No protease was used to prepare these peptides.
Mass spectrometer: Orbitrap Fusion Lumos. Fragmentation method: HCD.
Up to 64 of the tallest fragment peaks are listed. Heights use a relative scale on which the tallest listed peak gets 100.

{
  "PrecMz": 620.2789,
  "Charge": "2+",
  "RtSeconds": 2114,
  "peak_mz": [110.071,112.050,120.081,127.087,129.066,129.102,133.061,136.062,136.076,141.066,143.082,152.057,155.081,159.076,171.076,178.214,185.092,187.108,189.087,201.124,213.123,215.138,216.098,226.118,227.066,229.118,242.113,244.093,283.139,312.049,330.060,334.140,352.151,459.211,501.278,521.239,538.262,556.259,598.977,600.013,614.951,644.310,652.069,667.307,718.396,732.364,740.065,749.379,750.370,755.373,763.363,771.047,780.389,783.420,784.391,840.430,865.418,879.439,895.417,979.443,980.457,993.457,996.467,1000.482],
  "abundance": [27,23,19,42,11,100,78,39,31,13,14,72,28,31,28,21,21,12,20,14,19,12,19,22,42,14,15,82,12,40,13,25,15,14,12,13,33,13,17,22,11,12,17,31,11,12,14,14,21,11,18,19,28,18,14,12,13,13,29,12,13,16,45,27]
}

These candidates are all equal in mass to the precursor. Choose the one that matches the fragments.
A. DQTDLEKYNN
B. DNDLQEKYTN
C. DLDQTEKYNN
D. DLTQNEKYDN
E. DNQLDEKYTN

A, that is, DQTDLEKYNN. Tally of matched b and y ions: 8 for A, 1 for B, 5 for C, 2 for D and 1 for E.

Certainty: 0.99
Ion assignments: 133.061 is y1+; 538.262 is y4+; 667.307 is y5+; 780.389 is y6+; 895.417 is y7+; 996.467 is y8+; 244.093 is b2+; 993.457 is b8+; 521.239 is y4-NH3+; 763.363 is y6-NH3+; 979.443 is y8-NH3+; 227.066 is b2-NH3+; 216.098 is a2+; 459.211 is int. TDLE; 136.076 is immonium Y